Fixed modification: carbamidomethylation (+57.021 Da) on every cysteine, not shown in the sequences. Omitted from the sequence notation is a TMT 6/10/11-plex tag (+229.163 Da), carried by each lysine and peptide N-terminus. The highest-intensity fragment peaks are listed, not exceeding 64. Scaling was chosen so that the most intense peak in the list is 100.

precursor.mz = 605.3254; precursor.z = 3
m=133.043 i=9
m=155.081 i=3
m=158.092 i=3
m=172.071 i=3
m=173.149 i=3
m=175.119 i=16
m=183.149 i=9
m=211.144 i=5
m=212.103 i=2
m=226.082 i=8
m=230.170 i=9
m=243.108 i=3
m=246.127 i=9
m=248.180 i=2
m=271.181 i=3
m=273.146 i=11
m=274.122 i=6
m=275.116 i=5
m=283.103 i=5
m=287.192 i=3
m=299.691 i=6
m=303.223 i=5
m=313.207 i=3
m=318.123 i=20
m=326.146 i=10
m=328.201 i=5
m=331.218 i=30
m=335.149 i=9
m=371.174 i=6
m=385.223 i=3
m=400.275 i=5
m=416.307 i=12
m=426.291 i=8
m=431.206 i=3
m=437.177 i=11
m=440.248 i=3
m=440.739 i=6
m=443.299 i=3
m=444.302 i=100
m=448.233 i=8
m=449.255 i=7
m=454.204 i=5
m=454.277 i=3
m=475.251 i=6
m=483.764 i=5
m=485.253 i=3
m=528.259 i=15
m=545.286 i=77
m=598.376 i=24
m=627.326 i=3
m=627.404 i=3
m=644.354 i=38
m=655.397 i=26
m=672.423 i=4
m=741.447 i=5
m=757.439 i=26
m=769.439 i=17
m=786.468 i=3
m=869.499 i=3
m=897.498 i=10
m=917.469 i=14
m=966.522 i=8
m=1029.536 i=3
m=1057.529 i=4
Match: TLPGGNQCIVPICR
Confidence: 0.99
Precursor error: +0.1 ppm
Observed mass: 1812.954 Da
Residues whose order the peaks leave open: P3-G4
Annotation: 133.043 [imm(C(cam))], 155.081 [internal PG], 158.092 [y1-NH3], 172.071 [internal GN], 175.119 [y1], 183.149 [internal LP-CO], 211.144 [internal LP], 212.103 [internal PGG], 230.170 [intact tag], 243.108 [internal NQ], 246.127 [internal CI-CO], 273.146 [y4^2], 274.122 [internal CI], 303.223 [a1], 318.123 [y2-NH3], 326.146 [internal PGGN], 331.218 [b1], 335.149 [y2], 371.174 [internal PIC], 416.307 [a2], 426.291 [b2-H2O], 431.206 [y3-NH3], 444.302 [b2], 448.233 [y3], 454.204 [internal PGGNQ], 528.259 [y4-NH3], 545.286 [y4], 598.376 [b4], 627.326 [y5-NH3], 627.404 [a5], 644.354 [y5], 655.397 [b5], 741.447 [a6], 757.439 [y6], 769.439 [b6], 869.499 [a7], 897.498 [b7], 917.469 [y7], 1029.536 [a8], 1057.529 [b8]

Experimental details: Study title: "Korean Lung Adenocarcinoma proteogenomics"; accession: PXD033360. The specimen is from Homo sapiens. Recorded for this sample: material: lung tissue; clinical group: never-smoker lung adenocarcinoma without EGFR or ALK alteration; extract: tryptic peptides, high-pH reversed-phase fraction, global proteome; fraction: 5. Digestion of the proteins employed trypsin. Spectra were acquired by HCD fragmentation; the instrument was Q Exactive.